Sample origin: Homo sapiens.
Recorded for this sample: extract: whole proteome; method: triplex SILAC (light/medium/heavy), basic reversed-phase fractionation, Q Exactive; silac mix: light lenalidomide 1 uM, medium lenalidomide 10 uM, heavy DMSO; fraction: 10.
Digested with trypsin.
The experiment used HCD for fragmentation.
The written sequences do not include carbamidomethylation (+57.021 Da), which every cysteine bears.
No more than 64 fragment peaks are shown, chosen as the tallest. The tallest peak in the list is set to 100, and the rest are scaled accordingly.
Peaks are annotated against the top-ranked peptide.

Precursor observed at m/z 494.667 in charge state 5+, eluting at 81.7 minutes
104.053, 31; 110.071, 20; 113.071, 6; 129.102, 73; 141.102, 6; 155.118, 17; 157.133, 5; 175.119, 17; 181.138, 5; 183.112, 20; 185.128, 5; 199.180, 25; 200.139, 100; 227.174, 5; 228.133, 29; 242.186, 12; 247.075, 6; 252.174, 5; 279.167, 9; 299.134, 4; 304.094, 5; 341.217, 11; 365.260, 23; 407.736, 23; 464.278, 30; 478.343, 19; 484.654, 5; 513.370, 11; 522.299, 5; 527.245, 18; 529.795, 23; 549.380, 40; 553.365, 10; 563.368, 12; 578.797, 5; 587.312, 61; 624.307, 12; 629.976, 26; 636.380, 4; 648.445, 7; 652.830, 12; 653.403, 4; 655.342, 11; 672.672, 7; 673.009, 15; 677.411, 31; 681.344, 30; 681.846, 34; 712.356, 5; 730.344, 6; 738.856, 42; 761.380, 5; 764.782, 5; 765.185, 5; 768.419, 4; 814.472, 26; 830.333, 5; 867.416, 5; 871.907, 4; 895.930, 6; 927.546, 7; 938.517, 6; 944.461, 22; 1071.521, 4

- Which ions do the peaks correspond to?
  175.119 -> y1; 563.368 -> y4; 677.411 -> y5; 814.472 -> y6; 407.736 -> y6^2+; 927.546 -> y7; 464.278 -> y7^2+; 529.795 -> y8^2+; 587.312 -> y9^2+; 652.830 -> y10^2+; 681.344 -> y11^2+; 738.856 -> y12^2+; 867.416 -> y15^2+; 895.930 -> y16^2+; 944.461 -> y17^2+; 629.976 -> y17^3+; 672.672 -> y18^3+; 228.133 -> b2; 341.217 -> b3; 578.797 -> y9-NH3^2+; 730.344 -> y12-NH3^2+; 200.139 -> a2; 199.180 -> internal LI-CO; 227.174 -> internal LI; 242.186 -> internal LK; 247.075 -> internal MD; 299.134 -> internal PGGS; 304.094 -> internal DGM; 527.245 -> internal PGGSLD; 104.053 -> immonium M; 110.071 -> immonium H; 673.009 -> y18^3+ isotope; 681.846 -> y11^2+ isotope

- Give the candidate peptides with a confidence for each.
  NLILKPGGSLDGMDMLHNFLKR
Confidence: 99%
Alternatives: none close

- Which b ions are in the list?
  b2 and b3.

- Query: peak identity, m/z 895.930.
  The peak at m/z 895.930 is y16^2+: the last 16 residues (GGSLDGMDMLHNFLKR), charge 2+.

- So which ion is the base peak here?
  You are looking at a2 at m/z 200.139, which corresponds to the first 2 residues (NL), charge 1+, minus CO.

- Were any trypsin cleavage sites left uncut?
  1 (after K21).